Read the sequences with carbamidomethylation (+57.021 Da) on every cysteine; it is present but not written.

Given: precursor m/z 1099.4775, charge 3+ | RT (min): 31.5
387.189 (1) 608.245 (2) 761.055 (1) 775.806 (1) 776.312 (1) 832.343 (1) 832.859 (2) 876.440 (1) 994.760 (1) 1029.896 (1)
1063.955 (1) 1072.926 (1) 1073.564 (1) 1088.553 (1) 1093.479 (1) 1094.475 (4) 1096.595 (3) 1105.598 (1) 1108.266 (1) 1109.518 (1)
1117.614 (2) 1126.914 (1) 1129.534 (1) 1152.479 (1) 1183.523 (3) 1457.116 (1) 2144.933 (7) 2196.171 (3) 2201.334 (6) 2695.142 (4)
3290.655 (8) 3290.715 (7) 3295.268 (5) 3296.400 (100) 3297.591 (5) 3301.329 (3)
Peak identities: [(2144.93, "y21"), (2695.14, "y26"), (387.19, "b4"), (1152.48, "b11"), (1093.48, "p-H2O^3+")]
Proposed peptide: VTDASQNTDGYPGGGSVIGYDNNGNM[Oxidation]ISHPDK (prob. 55%); VTDASQNTDGYPGGGNVIGYDNNGNMTSHPDK at M+1 (prob. 5%)
Neutral mass: 3295.411 Da

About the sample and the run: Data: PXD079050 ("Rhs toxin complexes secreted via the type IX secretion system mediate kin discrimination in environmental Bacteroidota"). Material from Chryseobacterium nematophagum was analysed. Conditions of this sample: material: culture supernatant (secreted proteins); genotype: wild type; time: overnight culture; extract: TCA precipitation. Proteins were subjected to digestion with trypsin. Measured on timsTOF HT.